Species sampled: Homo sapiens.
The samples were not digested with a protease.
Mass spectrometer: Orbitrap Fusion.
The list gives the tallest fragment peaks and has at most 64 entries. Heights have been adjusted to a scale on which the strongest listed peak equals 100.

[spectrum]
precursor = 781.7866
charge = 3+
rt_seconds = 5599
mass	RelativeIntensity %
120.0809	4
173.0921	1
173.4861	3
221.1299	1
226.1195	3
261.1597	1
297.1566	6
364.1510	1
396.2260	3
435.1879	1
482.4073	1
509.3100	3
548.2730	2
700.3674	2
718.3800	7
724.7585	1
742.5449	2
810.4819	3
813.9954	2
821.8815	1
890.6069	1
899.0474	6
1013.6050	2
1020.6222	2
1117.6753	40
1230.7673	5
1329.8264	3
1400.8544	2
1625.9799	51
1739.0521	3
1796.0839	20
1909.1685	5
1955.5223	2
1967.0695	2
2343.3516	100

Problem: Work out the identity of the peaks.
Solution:
| m/z | ion |
|---|---|
| 810.4819 | y7 |
| 1020.6222 | y9 |
| 1117.6753 | y10 |
| 1230.7673 | y11 |
| 1329.8264 | y12 |
| 1400.8544 | y13 |
| 1625.9799 | y15 |
| 1739.0521 | y16 |
| 1796.0839 | y17 |
| 1909.1685 | y18 |
| 173.0921 | b2 |
| 435.1879 | b4 |
| 548.2730 | b5 |
| 718.3800 | b7 |
| 700.3674 | b7-H2O |
| 2343.3516 | p |
| 226.1195 | internal PQ |
| 297.1566 | internal PQA |
| 364.1510 | internal TFD |
| 396.2260 | internal GIPQ |
| 509.3100 | internal PQAVL |
| 120.0809 | imm(F) |

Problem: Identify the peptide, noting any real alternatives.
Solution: ATFDLGIPQAVLPPLPKRPALE [firm, 99%]

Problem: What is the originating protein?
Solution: Muscleblind-like protein 1 (MBNL1, Q9NR56), residues 283 to 304.

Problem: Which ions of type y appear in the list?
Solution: y7, y9, y10, y11, y12, y13, y15, y16, y17 and y18.

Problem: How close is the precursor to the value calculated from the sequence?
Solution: We calculate m/z 781.7860, so the error is +0.8 ppm.

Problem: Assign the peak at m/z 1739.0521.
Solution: Ion y16 is the peak at m/z 1739.0521: the last 16 residues (IPQAVLPPLPKRPALE), charge 1+.